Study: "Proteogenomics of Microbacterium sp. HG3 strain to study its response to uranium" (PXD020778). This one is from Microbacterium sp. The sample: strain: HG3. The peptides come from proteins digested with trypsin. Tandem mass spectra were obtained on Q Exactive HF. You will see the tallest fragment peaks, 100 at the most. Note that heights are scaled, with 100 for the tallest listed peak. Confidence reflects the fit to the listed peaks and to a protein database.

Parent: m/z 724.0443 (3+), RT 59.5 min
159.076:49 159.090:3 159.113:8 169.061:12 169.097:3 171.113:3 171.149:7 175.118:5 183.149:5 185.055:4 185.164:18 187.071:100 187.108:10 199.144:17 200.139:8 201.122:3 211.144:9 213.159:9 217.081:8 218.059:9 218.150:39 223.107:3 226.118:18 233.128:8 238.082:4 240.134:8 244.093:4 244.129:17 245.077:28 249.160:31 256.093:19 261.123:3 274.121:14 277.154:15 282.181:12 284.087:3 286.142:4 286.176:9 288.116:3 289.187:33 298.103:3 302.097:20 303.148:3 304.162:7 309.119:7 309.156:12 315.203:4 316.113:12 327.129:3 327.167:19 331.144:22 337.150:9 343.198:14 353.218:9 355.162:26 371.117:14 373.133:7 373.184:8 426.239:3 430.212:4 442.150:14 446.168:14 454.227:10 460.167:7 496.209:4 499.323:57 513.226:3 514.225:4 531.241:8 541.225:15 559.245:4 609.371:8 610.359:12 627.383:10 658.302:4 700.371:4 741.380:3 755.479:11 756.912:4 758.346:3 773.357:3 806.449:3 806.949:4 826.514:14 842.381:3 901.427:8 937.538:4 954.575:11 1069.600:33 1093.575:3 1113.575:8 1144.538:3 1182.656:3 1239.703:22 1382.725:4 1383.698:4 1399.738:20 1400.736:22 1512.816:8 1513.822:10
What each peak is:
218.150 → y2
289.187 → y3
499.323 → y5
627.383 → y6
755.479 → y7
826.514 → y8
954.575 → y9
1069.600 → y10
1239.703 → y12
1399.738 → y13
700.371 → y13^2+
1512.816 → y14
756.912 → y14^2+
806.449 → y15^2+
187.071 → b2
316.113 → b3
373.133 → b4
460.167 → b5
658.302 → b7
200.139 → y2-H2O
201.122 → y2-NH3
610.359 → y6-NH3
937.538 → y9-NH3
169.061 → b2-H2O
298.103 → b3-H2O
442.150 → b5-H2O
541.225 → b6-H2O
159.076 → a2
288.116 → a3
159.113 → SV-CO internal
169.097 → SV-H2O internal
171.113 → GI internal
171.149 → VV-CO internal
183.149 → PL-CO internal
185.164 → VI-CO internal
187.108 → SV internal
199.144 → VV internal
211.144 → PL internal
213.159 → VI internal
217.081 → DE-CO internal
218.059 → C[Carbamidomethyl]G internal
226.118 → QP internal
244.093 → DQ internal
244.129 → GSV internal
245.077 → DE internal
274.121 → IC[Carbamidomethyl] internal
282.181 → PLA internal
284.087 → DEG-H2O internal
286.142 → GID internal
286.176 → SVV internal
302.097 → DEG internal
331.144 → IC[Carbamidomethyl]G internal
343.198 → GSVV internal
353.218 → PLAA internal
430.212 → VIC[Carbamidomethyl]G internal
446.168 → C[Carbamidomethyl]GID internal
806.949 → y15^2+ isotope
1400.736 → y13 isotope
1513.822 → y14 isotope
Peptide call: ADEGSVVIC[Carbamidomethyl]GIDQAKQPLAAK
Posterior probability: 99%
Alternative assignments: none found
Molecular formula: C92H156N26O32S; Precursor error: +0.5 ppm; Backbone bonds with an ion: 16 of 20; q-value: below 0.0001; Precursor neutral mass: 2169.111 Da; Stretches of unproven order: A1-D2, G10-I11, P17-L18, A20-K21